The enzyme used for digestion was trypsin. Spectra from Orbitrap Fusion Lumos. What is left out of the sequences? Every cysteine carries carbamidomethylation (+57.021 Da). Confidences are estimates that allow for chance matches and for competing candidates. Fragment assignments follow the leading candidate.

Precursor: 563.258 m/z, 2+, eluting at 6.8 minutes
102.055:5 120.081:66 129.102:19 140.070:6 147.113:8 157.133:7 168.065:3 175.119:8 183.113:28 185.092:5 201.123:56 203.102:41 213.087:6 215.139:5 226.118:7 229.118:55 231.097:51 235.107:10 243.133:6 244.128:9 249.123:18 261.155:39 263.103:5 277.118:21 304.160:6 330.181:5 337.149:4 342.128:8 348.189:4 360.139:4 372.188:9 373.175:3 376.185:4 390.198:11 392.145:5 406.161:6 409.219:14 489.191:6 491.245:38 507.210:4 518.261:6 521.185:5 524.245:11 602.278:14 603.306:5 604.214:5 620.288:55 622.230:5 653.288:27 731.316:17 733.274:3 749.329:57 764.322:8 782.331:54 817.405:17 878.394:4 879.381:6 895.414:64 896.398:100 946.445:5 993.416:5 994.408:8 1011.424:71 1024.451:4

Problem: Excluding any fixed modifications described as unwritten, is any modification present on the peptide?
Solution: No, none to report.

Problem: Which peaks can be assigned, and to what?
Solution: 120.081 (F immonium) | 895.414 (y7) | 782.331 (y6) | 231.097 (b2) | 203.102 (a2) | 653.288 (y5) | 409.219 (y3) | 524.245 (y4) | 175.119 (y1) | 764.322 (y6-18) | 213.087 (b2-18) | 102.055 (E immonium) | 878.394 (y7-17) | 1024.451 (y8)

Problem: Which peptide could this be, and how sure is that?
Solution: TEIEEDSFR
How sure: confident, 99%
Further peaks fit a co-eluting peptide: LDFEETENK (2+, m/z 562.76): 147.113 (y1) | 229.118 (b2) | 261.155 (y2) | 376.185 (b3) | 390.198 (y3) | 491.245 (y4) | 620.288 (y5) | 749.329 (y6) | 896.398 (y7) | 1011.424 (y8)